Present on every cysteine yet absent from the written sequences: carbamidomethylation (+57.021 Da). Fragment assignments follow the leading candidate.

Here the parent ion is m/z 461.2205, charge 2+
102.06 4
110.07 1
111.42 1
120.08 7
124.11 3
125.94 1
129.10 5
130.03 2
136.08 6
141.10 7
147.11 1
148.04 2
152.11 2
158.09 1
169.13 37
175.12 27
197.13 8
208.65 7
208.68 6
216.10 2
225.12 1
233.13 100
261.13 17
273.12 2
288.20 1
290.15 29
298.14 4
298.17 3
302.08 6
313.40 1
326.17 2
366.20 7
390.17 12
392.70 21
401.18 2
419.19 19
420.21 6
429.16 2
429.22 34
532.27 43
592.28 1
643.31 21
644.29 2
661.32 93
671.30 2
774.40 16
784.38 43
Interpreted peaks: 102.06 immonium E | 158.09 y_1-NH3 | 175.12 y_1 | 197.13 b_2-CH4SO | 233.13 a_2 | 261.13 b_2 | 273.12 y_2-NH3 | 290.15 y_2 | 326.17 b_3-CH4SO | 390.17 b_3 | 401.18 y_3-H2O | 419.19 y_3 | 429.22 prec-CH4SO^2 | 532.27 y_4 | 643.31 y_5-H2O | 644.29 y_5-NH3 | 661.32 y_5 | 774.40 y_6
Proposed sequence: M(ox)IELEDR [99%]
PTMs: oxidation on M1; Calculated mass: 920.4273 Da; Mass error: -1.0 ppm; Matched intensity: 69%; Bonds covered: 6 of 6; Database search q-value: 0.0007; Order not fixed by the main ion series: none

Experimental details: The biological material was derived from Arabidopsis thaliana. Tissues homogenized, trypsin digested; full proteome fractionated by hydrophilic strong anion exchange (24 fractions), phosphopeptides IMAC-enriched and basic RP fractionated; native SEC (Superose 6, 80 fractions); DDA on Q Exactive HF. Sample conditions: strain: Columbia-0; genotype: wild type. Peptides were produced with trypsin as the protease. Fragmentation was carried out by HCD, with Q Exactive HF as the instrument.